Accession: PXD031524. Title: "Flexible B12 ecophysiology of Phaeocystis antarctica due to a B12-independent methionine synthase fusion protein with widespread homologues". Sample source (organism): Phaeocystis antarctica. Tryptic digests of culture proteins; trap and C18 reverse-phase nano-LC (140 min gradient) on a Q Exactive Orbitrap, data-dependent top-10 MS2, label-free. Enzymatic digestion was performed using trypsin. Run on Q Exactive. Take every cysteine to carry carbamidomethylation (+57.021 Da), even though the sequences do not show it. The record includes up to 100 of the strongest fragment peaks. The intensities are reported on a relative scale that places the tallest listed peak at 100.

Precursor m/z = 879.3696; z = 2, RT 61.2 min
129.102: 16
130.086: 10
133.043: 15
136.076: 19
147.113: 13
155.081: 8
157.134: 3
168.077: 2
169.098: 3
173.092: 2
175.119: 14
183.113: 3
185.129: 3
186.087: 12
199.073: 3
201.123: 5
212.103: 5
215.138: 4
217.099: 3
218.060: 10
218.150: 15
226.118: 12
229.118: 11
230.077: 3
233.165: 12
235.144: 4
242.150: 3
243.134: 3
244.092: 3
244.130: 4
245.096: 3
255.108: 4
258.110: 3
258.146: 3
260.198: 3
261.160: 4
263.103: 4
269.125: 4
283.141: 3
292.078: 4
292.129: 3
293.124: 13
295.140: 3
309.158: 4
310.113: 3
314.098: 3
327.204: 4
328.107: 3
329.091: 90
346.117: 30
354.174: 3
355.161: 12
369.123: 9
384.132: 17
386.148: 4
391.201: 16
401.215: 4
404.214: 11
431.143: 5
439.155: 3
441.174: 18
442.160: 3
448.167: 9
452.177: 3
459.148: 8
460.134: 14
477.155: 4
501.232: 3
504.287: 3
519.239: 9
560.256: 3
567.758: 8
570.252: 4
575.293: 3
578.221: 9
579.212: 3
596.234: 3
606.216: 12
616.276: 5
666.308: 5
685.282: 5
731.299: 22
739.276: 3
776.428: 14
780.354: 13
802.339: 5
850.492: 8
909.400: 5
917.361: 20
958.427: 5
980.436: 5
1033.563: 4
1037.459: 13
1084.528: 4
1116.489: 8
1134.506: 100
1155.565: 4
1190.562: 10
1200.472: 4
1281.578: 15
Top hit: QGCMFPGAENFDADAK [99%]
Mass error: +3.5 ppm; Share of listed intensity explained: 57%; Cleavages seen: 13 of 15; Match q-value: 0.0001; Species: Phaeocystis antarctica
Ions assigned:
m/z 129.102: y_1-H2O
m/z 130.086: y_1-NH3
m/z 133.043: imm(C(cam))
m/z 147.113: y_1
m/z 155.081: internal-PG
m/z 168.077: b_2-H2O
m/z 186.087: b_2
m/z 201.123: y_2-NH3
m/z 218.060: internal-GC
m/z 218.150: y_2
m/z 226.118: internal-PGA
m/z 244.092: internal-EN
m/z 258.110: internal-GAE
m/z 263.103: internal-FD
m/z 292.078: internal-CM
m/z 328.107: b_3-H2O
m/z 329.091: b_3-NH3
m/z 346.117: b_3
m/z 355.161: internal-PGAE
m/z 404.214: y_4
m/z 459.148: b_4-H2O
m/z 460.134: b_4-NH3
m/z 477.155: b_4
m/z 501.232: y_5-H2O
m/z 519.239: y_5
m/z 567.758: y_11^2+
m/z 606.216: b_5-H2O
m/z 616.276: internal-PGAENF
m/z 666.308: y_6
m/z 780.354: y_7
m/z 909.400: y_8
m/z 980.436: y_9
m/z 1037.459: y_10
m/z 1116.489: y_11-H2O
m/z 1134.506: y_11
m/z 1281.578: y_12
Further peaks fit a co-eluting peptide: VYQESGGAPGGGGDFGGDDDLDGHDEL, charge 3, m/z 879.36; its peaks: b_3 391.201, y_5 570.252, y_6 685.282, y_11 1200.472